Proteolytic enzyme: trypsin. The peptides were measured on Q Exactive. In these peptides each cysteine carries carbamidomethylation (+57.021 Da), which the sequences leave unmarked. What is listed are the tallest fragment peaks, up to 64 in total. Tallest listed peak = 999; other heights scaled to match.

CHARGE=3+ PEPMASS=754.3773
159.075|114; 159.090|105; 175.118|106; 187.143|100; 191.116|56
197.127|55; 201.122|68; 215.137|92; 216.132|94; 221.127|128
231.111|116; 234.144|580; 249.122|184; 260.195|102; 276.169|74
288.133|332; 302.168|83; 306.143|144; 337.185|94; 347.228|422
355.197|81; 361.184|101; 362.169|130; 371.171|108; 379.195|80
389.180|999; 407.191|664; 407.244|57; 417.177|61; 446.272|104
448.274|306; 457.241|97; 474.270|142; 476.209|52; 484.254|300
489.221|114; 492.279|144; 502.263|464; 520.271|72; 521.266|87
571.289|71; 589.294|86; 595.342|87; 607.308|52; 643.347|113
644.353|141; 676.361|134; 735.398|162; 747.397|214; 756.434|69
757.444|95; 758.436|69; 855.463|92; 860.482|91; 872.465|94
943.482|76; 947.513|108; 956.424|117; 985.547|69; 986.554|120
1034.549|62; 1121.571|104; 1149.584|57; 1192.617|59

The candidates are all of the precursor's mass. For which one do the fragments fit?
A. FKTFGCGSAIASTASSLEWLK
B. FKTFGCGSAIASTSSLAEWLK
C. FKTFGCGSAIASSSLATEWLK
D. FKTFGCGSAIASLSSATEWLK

Pick C, FKTFGCGSAIASSSLATEWLK. b and y ions matched in the spectrum: 8 for A, 8 for B, 12 for C and 10 for D.

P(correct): 99%
Fragment ions:
imm W: 159.090
y2: 260.195
b2: 276.169
b6-H2O++: 362.169
b6++: 371.171
y3: 446.272
y12-H2O++: 644.353
y5: 676.361
y6: 747.397
y7: 860.482
y8: 947.513
b9: 956.424
y9: 1034.549
y10: 1121.571
y11: 1192.617